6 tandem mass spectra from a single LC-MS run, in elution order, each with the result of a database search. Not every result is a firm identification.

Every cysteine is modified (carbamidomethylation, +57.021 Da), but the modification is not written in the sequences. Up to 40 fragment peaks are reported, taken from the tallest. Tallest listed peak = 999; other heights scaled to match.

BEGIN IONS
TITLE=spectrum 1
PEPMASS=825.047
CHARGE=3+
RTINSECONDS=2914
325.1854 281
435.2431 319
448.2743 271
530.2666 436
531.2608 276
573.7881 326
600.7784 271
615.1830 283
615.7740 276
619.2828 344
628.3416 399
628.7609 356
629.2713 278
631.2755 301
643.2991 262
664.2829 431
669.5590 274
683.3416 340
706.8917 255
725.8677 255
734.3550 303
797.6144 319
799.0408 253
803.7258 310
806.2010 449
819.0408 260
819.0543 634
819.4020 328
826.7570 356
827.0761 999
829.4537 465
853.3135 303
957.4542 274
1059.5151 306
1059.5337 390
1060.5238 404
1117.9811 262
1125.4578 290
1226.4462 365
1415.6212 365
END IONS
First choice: KPPAACAGDMADAASPCSVVNDLR (tentative, 60%)
Interpreted peaks: 530.27 -> y9++, 573.79 -> y10++, 600.78 -> y11-NH3++, 664.28 -> b14++, 819.04 -> p-H2O+++, 1059.53 -> y9

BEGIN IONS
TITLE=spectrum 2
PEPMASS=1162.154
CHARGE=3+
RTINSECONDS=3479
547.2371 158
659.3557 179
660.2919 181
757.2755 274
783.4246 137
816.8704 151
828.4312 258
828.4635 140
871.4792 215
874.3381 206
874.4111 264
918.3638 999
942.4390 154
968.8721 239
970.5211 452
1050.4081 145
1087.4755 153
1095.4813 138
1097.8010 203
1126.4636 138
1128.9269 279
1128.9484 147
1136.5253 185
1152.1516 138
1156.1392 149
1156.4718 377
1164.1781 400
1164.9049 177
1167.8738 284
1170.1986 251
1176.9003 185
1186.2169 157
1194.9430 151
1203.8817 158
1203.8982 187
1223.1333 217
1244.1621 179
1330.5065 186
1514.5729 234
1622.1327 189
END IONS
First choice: LQSLDLSAAAEMTCGTPPGASCSETECGGPNCR (good, 90%)
Interpreted peaks: 660.29 -> y6, 757.28 -> y13++, 828.43 -> b8, 918.36 -> y17++, 968.87 -> y18++, 970.52 -> b10, 1050.41 -> y9, 1156.14 -> p-H2O+++, 1156.47 -> p-NH3+++, 1622.13 -> y31++

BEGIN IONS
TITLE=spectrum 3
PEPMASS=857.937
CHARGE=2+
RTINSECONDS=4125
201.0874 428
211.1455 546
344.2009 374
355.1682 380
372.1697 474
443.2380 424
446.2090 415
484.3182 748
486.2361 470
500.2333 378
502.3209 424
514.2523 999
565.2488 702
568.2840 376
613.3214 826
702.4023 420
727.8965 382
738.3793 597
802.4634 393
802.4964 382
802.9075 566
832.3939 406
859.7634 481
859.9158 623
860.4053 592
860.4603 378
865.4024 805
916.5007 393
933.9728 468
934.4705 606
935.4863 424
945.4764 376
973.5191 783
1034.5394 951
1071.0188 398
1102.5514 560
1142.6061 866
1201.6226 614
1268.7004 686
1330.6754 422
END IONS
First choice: AALEEVEGDVAELELK (good, 90%)
Interpreted peaks: 484.32 -> y4-H2O, 502.32 -> y4, 514.25 -> b5, 613.32 -> b6, 702.40 -> y6, 916.50 -> y8, 973.52 -> y9, 1102.55 -> y10, 1201.62 -> y11, 1330.68 -> y12

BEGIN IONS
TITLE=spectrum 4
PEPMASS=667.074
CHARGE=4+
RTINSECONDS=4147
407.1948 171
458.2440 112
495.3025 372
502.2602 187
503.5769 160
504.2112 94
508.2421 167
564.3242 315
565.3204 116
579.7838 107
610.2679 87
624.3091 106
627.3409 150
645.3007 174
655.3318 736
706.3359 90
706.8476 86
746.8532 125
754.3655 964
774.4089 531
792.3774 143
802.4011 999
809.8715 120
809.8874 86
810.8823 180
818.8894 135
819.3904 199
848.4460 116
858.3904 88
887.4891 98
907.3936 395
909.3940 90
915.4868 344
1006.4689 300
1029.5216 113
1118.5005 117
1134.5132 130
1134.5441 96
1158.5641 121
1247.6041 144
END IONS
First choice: GRPLACFLNEPYLQVDFHTEMK (firm, 99%)
Interpreted peaks: 407.19 -> y3, 458.24 -> b8++, 495.30 -> b5, 504.21 -> internal NEPY, 508.24 -> y4, 579.78 -> b10++, 624.31 -> y10++, 627.34 -> a6, 645.30 -> y5, 655.33 -> b6, 754.37 -> y12++, 774.41 -> a7, 792.38 -> y6, 802.40 -> b7, 809.89 -> y13-H2O++, 818.89 -> y13++, 819.39 -> y13++ M+1, 887.49 -> a8, 907.39 -> y7, 915.49 -> b8, 1006.47 -> y8, 1029.52 -> b9, 1134.51 -> y9, 1158.56 -> b10, 1247.60 -> y10

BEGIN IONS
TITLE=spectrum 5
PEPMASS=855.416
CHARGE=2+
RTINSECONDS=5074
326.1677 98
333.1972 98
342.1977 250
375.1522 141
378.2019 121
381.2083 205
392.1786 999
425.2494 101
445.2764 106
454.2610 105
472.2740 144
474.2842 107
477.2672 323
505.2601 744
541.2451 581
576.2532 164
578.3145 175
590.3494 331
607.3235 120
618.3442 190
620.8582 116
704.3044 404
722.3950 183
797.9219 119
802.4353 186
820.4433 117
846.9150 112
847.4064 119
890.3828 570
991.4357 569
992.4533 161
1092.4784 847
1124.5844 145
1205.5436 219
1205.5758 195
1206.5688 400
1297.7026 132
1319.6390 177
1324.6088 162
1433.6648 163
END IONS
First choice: YLDLLTTWYCSFK (firm, 99%)
Interpreted peaks: 381.21 -> y3, 392.18 -> b3, 477.27 -> a4, 505.26 -> b4, 541.25 -> y4, 590.35 -> a5, 618.34 -> b5, 704.30 -> y5, 802.44 -> b7-H2O, 820.44 -> b7, 846.92 -> p-NH3++, 890.38 -> y6, 991.44 -> y7, 1092.48 -> y8, 1205.58 -> y9, 1433.66 -> y11

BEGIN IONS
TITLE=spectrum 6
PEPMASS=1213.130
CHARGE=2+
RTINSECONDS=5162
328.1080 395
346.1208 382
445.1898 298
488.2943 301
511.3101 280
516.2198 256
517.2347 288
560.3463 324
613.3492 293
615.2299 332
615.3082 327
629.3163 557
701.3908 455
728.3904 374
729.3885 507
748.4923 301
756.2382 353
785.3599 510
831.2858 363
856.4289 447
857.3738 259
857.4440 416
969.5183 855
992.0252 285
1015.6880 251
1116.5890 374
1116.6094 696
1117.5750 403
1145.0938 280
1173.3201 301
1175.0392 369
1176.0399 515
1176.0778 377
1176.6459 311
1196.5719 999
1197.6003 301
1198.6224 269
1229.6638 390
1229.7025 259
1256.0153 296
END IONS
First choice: SEEVALVQLFLPTAAAYTCVSR (good, 90%)
Interpreted peaks: 328.11 -> b3-H2O, 346.12 -> b3, 445.19 -> b4, 516.22 -> b5, 629.32 -> b6, 728.39 -> b7, 785.36 -> y6, 856.43 -> b8, 969.52 -> b9, 1116.59 -> b10, 1196.57 -> y11, 1229.66 -> b11

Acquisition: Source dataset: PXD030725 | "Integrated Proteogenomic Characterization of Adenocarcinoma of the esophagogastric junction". The material is from Homo sapiens. Experimental condition: material: esophagogastric junction tissue. Protein cleavage by trypsin. Recorded on autoflex.